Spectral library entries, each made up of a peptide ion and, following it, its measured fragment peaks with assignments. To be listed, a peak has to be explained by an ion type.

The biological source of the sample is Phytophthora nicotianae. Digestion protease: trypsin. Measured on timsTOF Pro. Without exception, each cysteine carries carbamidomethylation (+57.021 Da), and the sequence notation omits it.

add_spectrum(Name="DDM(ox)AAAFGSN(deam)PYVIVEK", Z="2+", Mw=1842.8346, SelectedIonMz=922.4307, peaks=[(375.221, 110, "y3"), (378.098, 112, "b3"), (449.135, 220, "b4"), (456.177, 36, "b5-CH4SO"), (488.307, 167, "y4"), (492.175, 91, "a5"), (502.160, 77, "b5-H2O"), (520.173, 497, "b5"), (563.216, 73, "a6"), (573.198, 78, "b6-H2O"), (587.380, 50, "y5"), (591.209, 785, "b6"), (710.279, 119, "a7"), (738.277, 622, "b7"), (795.302, 92, "b8"), (847.495, 190, "y7"), (882.331, 79, "b9"), (997.355, 174, "b10"), (1049.547, 271, "y9"), (1106.579, 910, "y10"), (1253.642, 577, "y11"), (1257.489, 29, "b12"), (1324.685, 503, "y12"), (1395.722, 137, "y13"), (1469.642, 39, "b14"), (1470.645, 61, "b14 isotope"), (1843.845, 1000, "precursor")])
Confidence in the match: confident, 99%

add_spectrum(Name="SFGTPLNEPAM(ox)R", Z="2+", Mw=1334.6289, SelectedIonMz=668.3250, peaks=[(235.113, 30, "b2"), (393.177, 76, "b4"), (426.250, 34, "y4-CH4SO"), (490.247, 105, "y4"), (585.305, 42, "b6-H2O"), (603.310, 14, "b6"), (615.805, 16, "y11-H2O 2+"), (619.296, 78, "y5"), (733.336, 143, "y6"), (782.421, 18, "y7-CH4SO"), (829.395, 24, "y7-NH3"), (846.414, 98, "b8"), (879.469, 213, "y8-CH4SO"), (925.456, 22, "b9-H2O"), (943.472, 1000, "y8"), (1044.515, 60, "y9"), (1083.520, 93, "y10-H2O"), (1101.546, 136, "y10"), (1335.639, 418, "precursor")])
Confidence in the match: fairly confident, 95%

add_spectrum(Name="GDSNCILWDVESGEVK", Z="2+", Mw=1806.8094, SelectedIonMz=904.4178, peaks=[(432.249, 20, "y4"), (475.203, 12, "int. SNCI"), (517.138, 19, "b5-NH3"), (519.280, 35, "y5"), (534.165, 73, "b5"), (619.258, 26, "a6"), (629.242, 24, "b6-H2O"), (630.225, 63, "b6-NH3"), (647.249, 64, "b6"), (717.854, 13, "y12 2+"), (732.336, 21, "a7"), (742.318, 22, "b7-H2O"), (743.308, 51, "b7-NH3"), (747.394, 61, "y7"), (760.331, 159, "b7"), (818.396, 11, "y14 2+"), (862.422, 267, "y8"), (895.408, 45, "precursor-H2O 2+"), (918.421, 14, "a8"), (946.417, 103, "b8"), (1048.500, 305, "y9"), (1061.442, 35, "b9"), (1143.491, 11, "b10-NH3"), (1160.514, 19, "b10"), (1161.588, 261, "y10"), (1274.670, 56, "y11"), (1289.549, 16, "b11"), (1548.728, 26, "y13"), (1807.827, 1000, "precursor")])
Confidence in the match: confident, 99%

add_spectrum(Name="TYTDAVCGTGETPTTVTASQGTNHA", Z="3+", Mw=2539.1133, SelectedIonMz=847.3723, peaks=[(366.170, 84, "b3"), (481.192, 65, "b4"), (499.225, 287, "y5"), (535.247, 126, "y11-NH3 2+"), (552.240, 165, "b5"), (627.293, 153, "y6"), (697.290, 97, "y7-NH3"), (714.320, 434, "y7"), (785.361, 500, "y8"), (793.321, 120, "b7-H2O"), (811.336, 194, "b7"), (828.387, 131, "y17-NH3 2+"), (841.717, 74, "precursor-NH3 3+"), (868.338, 175, "b8"), (886.401, 1000, "y9"), (951.398, 112, "b9-H2O"), (969.399, 417, "b9"), (985.472, 390, "y10"), (1086.513, 75, "y11"), (1155.463, 147, "b11"), (1267.610, 124, "y13-NH3"), (1284.634, 664, "y13"), (1385.672, 96, "y14"), (1537.631, 342, "b15-H2O"), (1636.710, 322, "b16-H2O"), (1729.790, 137, "y18"), (1755.780, 246, "b17")])
Confidence in the match: confident, 99%

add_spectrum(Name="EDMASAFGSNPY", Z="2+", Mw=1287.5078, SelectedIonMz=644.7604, peaks=[(279.136, 1000, "y2"), (376.124, 208, "b3"), (393.178, 138, "y3"), (406.172, 64, "int. FGSN"), (429.148, 220, "b4-H2O"), (447.156, 130, "b4"), (516.176, 306, "b5-H2O"), (519.217, 149, "y5-H2O"), (534.187, 143, "b5"), (537.230, 159, "y5"), (587.214, 421, "b6-H2O"), (605.224, 323, "b6"), (684.301, 273, "y6"), (734.274, 181, "b7-H2O"), (752.301, 380, "b7"), (755.336, 266, "y7"), (791.308, 233, "b8-H2O"), (809.319, 178, "b8"), (825.347, 115, "y8-NH3"), (842.371, 140, "y8"), (878.337, 264, "b9-H2O"), (896.366, 364, "y9-NH3"), (992.385, 233, "b10-H2O"), (1010.396, 196, "b10")])
Confidence in the match: confident, 99%